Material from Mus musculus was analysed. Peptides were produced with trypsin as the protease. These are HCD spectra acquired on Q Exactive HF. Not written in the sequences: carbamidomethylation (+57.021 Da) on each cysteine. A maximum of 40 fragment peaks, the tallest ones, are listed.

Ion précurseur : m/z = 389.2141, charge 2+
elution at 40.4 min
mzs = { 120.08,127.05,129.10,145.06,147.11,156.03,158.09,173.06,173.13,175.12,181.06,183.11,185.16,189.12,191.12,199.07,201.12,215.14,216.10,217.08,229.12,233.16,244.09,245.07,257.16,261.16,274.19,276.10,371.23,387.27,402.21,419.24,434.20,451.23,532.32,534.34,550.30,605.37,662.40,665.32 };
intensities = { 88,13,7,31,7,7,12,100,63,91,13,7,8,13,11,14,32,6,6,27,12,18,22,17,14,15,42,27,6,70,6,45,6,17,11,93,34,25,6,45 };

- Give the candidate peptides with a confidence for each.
    DGAFLVR: confident, 99%

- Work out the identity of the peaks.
  175.12,y1 +R
274.19,y2 +V
387.27,y3 +L
534.34,y4 +F
605.37,y5 +A
662.40,y6 +G
173.06,b2 +DG
244.09,b3 +A
158.09,y1-NH3
257.16,y2-NH3
145.06,a2
216.10,a3
233.16,internal FL-CO
261.16,internal FL
120.08,immonium F

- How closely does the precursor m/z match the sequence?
  The deviation from the calculated m/z of 389.2163 is -5.7 ppm.

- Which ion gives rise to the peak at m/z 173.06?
  m/z 173.06 is assigned as b2, that is, the first 2 residues (DG), charge 1+.

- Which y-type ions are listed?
  y1, y2, y3, y4, y5 and y6.